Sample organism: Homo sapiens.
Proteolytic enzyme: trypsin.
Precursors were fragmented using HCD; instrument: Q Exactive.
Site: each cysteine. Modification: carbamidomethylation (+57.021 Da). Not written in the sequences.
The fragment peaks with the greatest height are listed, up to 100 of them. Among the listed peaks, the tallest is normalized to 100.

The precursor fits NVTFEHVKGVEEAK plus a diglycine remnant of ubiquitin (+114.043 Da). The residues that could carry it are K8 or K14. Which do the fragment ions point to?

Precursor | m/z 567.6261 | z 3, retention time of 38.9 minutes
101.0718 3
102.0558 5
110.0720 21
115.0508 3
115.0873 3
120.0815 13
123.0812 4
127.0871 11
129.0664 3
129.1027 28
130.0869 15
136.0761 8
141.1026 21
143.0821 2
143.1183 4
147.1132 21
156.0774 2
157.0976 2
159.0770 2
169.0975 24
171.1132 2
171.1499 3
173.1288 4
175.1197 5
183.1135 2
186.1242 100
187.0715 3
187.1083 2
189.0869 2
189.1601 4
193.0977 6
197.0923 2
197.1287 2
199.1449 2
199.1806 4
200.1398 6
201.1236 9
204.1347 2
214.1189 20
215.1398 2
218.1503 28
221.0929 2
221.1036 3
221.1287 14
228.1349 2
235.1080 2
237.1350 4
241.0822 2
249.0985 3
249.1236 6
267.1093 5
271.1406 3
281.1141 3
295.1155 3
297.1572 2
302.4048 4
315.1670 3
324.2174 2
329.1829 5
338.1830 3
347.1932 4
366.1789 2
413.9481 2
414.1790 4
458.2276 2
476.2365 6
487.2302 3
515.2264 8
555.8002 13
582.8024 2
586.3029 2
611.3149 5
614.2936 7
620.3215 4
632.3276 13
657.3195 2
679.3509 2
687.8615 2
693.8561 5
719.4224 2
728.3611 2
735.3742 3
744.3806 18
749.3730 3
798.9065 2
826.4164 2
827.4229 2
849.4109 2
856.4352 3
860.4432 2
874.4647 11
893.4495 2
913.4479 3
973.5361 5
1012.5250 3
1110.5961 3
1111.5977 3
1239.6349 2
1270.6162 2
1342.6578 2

The peptide is NVTFEHVK[GG]GVEEAK; the site is K8. The observation of y1+ at 147.1132, y2+ at 218.1503 and y6+ at 632.3276 is consistent with K8 and inconsistent with K14.

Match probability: 0.99
Peaks accounted for:
186.1242 → a2+
129.1027 → y1-H2O+
218.1503 → y2+
110.0720 → immonium H
147.1132 → y1+
214.1189 → b2+
744.3806 → y12++
130.0869 → y1-NH3+
221.1287 → TF-CO internal
120.0815 → immonium F
555.8002 → y9++
632.3276 → y6+
874.4647 → y7+
201.1236 → y2-NH3+
515.2264 → TFEH internal
476.2365 → y4+
249.1236 → TF internal
200.1398 → y2-H2O+
973.5361 → y8+
693.8561 → y11++
611.3149 → y10-H2O++
267.1093 → EH internal
102.0558 → immonium E
329.1829 → y3-H2O+
620.3215 → y10++
237.1350 → HV internal
414.1790 → FEH internal
347.1932 → y3+
249.0985 → EH-H2O internal
315.1670 → b3+
1111.5977 → y9+ isotope
1110.5961 → y9+
735.3742 → y12-H2O++
458.2276 → y4-H2O+
1239.6349 → y10+
157.0976 → GV internal
366.1789 → EHV internal
297.1572 → b3-H2O+
197.0923 → b2-NH3+